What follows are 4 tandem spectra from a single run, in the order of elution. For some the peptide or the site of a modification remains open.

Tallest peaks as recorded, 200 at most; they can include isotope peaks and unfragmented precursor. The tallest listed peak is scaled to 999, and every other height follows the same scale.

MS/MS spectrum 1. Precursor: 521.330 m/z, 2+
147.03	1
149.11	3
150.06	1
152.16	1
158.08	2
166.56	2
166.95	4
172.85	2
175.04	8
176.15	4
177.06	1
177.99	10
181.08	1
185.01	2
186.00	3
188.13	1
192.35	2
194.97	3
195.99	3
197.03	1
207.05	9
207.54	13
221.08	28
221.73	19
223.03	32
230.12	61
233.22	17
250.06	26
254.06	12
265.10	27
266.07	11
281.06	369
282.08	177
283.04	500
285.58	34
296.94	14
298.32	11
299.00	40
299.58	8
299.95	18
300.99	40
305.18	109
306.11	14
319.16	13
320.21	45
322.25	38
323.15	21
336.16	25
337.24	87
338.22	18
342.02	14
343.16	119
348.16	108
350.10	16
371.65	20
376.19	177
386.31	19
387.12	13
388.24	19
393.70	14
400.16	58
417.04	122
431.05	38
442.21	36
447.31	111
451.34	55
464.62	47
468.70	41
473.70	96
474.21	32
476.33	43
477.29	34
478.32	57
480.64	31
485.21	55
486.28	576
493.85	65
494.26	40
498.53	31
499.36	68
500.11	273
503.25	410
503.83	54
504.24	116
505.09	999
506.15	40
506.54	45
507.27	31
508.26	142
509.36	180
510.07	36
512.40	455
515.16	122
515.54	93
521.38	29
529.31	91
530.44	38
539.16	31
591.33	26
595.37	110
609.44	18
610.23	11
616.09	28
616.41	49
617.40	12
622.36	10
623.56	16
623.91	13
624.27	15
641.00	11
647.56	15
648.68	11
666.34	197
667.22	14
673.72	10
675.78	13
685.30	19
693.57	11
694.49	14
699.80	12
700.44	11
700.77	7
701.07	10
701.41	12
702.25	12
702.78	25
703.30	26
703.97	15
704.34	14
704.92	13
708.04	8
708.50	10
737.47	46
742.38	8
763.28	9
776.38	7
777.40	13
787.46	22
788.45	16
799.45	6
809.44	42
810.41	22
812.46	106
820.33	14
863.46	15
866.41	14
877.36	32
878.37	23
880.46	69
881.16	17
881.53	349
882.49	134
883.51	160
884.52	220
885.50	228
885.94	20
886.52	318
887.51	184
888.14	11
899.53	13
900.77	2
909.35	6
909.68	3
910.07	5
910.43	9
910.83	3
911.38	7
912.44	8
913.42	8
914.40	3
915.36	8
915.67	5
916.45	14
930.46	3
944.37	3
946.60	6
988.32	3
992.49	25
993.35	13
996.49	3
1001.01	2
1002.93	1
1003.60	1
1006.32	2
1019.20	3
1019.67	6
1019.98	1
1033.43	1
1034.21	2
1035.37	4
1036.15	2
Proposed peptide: unknown
Measured neutral mass: 1040.645 Da

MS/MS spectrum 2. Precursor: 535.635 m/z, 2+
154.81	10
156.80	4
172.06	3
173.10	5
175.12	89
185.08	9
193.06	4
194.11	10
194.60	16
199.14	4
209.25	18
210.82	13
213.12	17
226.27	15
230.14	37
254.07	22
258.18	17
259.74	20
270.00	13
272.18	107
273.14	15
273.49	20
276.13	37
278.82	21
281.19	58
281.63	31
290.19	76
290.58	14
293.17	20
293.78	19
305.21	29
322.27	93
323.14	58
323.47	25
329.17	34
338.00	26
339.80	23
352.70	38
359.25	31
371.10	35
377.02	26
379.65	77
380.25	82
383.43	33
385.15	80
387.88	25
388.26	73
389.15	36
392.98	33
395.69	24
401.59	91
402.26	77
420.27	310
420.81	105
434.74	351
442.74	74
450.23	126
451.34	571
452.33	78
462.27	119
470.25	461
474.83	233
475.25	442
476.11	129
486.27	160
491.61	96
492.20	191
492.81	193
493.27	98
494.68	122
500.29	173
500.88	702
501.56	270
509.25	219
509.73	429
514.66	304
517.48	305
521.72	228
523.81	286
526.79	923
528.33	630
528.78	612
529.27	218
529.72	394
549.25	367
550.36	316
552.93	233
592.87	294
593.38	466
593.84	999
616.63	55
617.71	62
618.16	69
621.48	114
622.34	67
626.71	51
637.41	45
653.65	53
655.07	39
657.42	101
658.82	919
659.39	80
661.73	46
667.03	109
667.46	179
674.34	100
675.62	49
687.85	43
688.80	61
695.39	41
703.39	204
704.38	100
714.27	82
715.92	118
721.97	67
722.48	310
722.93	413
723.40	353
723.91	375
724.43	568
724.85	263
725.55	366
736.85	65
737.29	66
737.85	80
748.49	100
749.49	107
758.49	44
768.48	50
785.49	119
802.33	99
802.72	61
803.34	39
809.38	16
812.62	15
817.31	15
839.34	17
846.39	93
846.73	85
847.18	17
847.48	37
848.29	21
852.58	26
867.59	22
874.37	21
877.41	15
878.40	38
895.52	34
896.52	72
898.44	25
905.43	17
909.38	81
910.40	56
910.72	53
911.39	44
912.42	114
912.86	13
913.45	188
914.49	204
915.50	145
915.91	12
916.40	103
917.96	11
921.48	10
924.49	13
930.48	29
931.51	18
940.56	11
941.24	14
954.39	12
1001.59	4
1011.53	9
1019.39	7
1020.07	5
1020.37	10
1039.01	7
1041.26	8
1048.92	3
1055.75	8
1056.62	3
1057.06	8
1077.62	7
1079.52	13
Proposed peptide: not identified
Measured neutral mass: 1069.255 Da

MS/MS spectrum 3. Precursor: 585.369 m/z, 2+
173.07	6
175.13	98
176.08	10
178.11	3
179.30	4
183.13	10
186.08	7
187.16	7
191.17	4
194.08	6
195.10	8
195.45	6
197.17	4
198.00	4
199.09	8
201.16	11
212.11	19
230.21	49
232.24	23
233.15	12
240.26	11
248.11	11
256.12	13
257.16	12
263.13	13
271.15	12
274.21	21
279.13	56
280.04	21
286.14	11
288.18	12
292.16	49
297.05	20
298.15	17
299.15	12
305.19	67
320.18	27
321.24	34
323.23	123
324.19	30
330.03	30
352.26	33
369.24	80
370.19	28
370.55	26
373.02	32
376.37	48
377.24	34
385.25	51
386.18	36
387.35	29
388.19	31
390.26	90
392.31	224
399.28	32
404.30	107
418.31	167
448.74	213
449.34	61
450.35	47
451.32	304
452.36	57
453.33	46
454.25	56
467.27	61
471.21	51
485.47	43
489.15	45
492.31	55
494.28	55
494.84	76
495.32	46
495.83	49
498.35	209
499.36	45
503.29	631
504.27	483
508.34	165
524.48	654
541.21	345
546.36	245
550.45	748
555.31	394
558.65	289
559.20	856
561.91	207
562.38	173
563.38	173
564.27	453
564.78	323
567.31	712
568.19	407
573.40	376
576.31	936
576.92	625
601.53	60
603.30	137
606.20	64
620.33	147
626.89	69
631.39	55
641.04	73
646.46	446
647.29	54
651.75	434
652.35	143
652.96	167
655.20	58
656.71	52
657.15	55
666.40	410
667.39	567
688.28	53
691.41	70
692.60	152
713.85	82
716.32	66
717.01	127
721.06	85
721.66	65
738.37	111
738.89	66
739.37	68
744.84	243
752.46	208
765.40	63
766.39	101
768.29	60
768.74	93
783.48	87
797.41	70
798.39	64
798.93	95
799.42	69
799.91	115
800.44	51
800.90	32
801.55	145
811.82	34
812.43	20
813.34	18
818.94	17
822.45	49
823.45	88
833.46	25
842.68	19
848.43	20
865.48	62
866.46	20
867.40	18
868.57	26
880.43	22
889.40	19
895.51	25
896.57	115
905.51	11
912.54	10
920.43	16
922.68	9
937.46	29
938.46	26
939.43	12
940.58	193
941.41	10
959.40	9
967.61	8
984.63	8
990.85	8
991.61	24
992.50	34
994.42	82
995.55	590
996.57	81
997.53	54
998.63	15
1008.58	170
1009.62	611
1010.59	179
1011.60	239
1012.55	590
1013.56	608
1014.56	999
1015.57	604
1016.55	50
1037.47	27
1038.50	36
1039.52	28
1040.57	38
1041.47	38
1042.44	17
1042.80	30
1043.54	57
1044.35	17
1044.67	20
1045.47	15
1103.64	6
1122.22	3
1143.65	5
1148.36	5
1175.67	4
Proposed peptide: [TMTpro]-IVEHLVR, 50% / [TMTpro]-LVEHLVR, 25%
Mass alone cannot separate the I and L versions.
Measured neutral mass: 1168.723 Da
Assignments for the first candidate: 175.13 (y1) | 274.21 (y2) | 524.48 (y4) | 752.46 (y6) | 418.31 (b1) | 646.46 (b3) | 783.48 (b4) | 896.57 (b5) | 995.55 (b6) | 369.24 (y3-H2O) | 765.40 (b4-H2O) | 390.26 (a1) | 576.31 (parent-H2O^2+) | 647.29 (b3 M+1) | 996.57 (b6 M+1)

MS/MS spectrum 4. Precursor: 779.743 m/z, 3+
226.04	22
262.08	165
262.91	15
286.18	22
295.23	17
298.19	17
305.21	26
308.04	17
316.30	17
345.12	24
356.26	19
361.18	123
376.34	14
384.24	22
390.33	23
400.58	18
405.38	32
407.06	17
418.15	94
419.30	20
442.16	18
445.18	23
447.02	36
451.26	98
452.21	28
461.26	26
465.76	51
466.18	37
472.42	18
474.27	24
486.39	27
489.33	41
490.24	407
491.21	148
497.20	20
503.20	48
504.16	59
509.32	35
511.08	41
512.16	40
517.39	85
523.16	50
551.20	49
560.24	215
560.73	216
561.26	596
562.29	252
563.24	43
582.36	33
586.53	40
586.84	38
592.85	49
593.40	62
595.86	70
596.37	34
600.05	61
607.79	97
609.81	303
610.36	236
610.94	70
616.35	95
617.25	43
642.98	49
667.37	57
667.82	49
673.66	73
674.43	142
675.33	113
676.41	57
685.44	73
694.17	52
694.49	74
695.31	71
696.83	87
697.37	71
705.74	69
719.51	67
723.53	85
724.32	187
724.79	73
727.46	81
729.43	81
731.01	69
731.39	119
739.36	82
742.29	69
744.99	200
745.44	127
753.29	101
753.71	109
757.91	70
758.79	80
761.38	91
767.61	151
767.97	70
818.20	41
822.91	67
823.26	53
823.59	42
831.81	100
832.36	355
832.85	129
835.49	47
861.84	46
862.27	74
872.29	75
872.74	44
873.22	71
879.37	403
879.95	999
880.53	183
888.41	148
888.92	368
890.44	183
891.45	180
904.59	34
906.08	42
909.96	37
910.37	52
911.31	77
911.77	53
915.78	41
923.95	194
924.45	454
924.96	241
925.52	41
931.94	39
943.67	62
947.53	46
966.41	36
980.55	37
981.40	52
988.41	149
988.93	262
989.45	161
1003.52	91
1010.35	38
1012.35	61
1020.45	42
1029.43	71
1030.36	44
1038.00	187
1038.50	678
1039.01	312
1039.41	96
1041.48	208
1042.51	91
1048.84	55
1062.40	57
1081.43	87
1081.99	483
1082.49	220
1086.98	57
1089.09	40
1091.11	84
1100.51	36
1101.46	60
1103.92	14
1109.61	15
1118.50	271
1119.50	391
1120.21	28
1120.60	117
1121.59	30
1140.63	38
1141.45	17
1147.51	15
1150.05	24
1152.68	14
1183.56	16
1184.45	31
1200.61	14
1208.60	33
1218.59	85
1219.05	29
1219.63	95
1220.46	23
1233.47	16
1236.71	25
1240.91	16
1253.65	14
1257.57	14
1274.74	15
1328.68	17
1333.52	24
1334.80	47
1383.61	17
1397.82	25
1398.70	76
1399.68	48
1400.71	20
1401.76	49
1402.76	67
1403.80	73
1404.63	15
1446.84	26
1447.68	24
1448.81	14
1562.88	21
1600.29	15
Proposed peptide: [TMTpro]-VVIDSEDGVDLDTIAEVSR with an M+1 precursor, 90%
Bonds covered: 15 of 18; Measured neutral mass: 2336.207 Da (M+1 peak); Residues the ladder does not order: V1-V2, S5-E6, D12-T13
Assignments: 262.08 (y2) | 361.18 (y3) | 490.24 (y4) | 561.26 (y5) | 674.43 (y6) | 890.44 (y8) | 1003.52 (y9) | 1118.50 (y10) | 503.20 (b2) | 616.35 (b3) | 731.39 (b4) | 947.53 (b6) | 1062.40 (b7) | 1119.50 (b8) | 1218.59 (b9) | 1333.52 (b10) | 1446.84 (b11) | 724.32 (b11^2+) | 832.36 (b13^2+) | 888.92 (b14^2+) | 924.45 (b15^2+) | 988.93 (b16^2+) | 1038.50 (b17^2+) | 1081.99 (b18^2+) | 879.37 (b14-H2O^2+) | 560.24 (y10^2+ or b8^2+) | 609.81 (b9^2+ or y11^2+) | 491.21 (y4 M+1) | 562.29 (y5 M+1) | 617.25 (b3 M+1) | 1447.68 (b11 M+1)

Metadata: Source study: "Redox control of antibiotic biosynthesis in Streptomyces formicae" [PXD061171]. Taxonomy: Streptomyces formicae. Recorded for this sample: material: whole-cell biomass; medium: SFM agar; time: 5 days growth. The sample was digested using trypsin. For these measurements the instrument was Orbitrap Eclipse and fragmentation was done by CID. Fragment m/z values are accurate only to about 0.5.